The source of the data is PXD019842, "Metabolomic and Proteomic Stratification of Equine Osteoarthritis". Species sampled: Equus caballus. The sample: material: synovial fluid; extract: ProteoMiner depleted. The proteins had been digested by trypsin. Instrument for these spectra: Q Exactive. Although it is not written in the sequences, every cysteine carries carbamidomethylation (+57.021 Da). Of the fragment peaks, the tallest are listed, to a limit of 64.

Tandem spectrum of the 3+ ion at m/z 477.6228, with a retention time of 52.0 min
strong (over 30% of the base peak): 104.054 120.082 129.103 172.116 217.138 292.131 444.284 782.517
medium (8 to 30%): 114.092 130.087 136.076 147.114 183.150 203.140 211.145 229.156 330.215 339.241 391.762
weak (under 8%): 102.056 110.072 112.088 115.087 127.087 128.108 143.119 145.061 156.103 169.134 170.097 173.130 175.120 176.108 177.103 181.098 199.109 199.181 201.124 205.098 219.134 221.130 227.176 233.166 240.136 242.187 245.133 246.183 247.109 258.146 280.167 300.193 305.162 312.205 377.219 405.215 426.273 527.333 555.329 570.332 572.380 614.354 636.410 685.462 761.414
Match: MISGFIPLKPTVK
Confidence in the match: 0.99
Chemical formula: C68H115N15O16S
Monoisotopic mass: 1429.8367 Da
Error: +6.9 ppm
Matched intensity: 70%
Protein: Alpha-2-macroglobulin (A2M, F6QAD8)
Protein positions: 1380-1392
Protein's organism: Equus caballus
Observed mass: 1429.847 Da
Order not shown by the fragments: M1-I2, S3-I6, P10-T11
Fragment assignments: 104.054 [M immonium]; 120.082 [F immonium]; 129.103 [y1-H2O]; 130.087 [y1-NH3]; 145.061 [internal-SG]; 147.114 [y1]; 173.130 [internal-IS-CO]; 177.103 [internal-GF-CO]; 181.098 [internal-PT-H2O]; 183.150 [internal-IP-CO]; 199.109 [internal-PT]; 201.124 [internal-IS]; 205.098 [internal-GF]; 211.145 [internal-IP]; 217.138 [a2]; 229.156 [y2-NH3]; 240.136 [internal-ISG-H2O]; 242.187 [internal-LK]; 245.133 [b2]; 246.183 [y2]; 258.146 [internal-ISG]; 292.131 [internal-SGF]; 339.241 [internal-PLK]; 391.762 [y7²⁺]; 405.215 [internal-ISGF]; 426.273 [y4-H2O]; 444.284 [y4]; 572.380 [y5]; 636.410 [internal-PLKPTV]; 685.462 [y6]; 782.517 [y7]